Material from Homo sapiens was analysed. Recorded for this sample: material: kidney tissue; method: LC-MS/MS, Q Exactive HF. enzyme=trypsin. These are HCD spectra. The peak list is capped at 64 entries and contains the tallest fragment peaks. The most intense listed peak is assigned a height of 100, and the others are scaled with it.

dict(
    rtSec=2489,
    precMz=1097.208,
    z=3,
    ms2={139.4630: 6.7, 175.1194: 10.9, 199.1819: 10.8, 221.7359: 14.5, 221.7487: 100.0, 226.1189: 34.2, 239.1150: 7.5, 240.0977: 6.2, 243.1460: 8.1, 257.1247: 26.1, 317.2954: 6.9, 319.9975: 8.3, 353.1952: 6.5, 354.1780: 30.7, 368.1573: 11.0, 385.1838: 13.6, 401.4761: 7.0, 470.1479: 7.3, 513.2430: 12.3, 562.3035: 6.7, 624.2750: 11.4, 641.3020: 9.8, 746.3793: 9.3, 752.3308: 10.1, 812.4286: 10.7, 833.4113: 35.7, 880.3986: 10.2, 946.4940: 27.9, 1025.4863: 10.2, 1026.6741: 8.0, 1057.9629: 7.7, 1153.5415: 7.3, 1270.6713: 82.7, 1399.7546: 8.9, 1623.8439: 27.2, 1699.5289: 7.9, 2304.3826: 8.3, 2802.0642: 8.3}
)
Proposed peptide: QQQQQQQQQQQQQPQQPQVLSSEGGQLR at M+1
Confidence: fairly high, 90%
Next best: none
Modified residues: none
Formula: C133H218N48O50
Calculated mass: 3287.5991 Da
Measured neutral mass: 3288.602 Da (M+1 peak)
Order taken from the database: P14-Q16, P17-V19, S22-L27
Interpreted peaks:
1270.6713: y12
833.4113: y8
226.1189: int. QP
354.1780: int. QQP
946.4940: y9
1623.8439: y15
257.1247: b2
385.1838: b3
513.2430: b4
624.2750: b5-NH3
368.1573: b3-NH3
175.1194: y1
812.4286: y15(2+)
1025.4863: b8
880.3986: b7-NH3
752.3308: b6-NH3
641.3020: b5
746.3793: y7
239.1150: b2-H2O
1153.5415: b9
240.0977: b2-NH3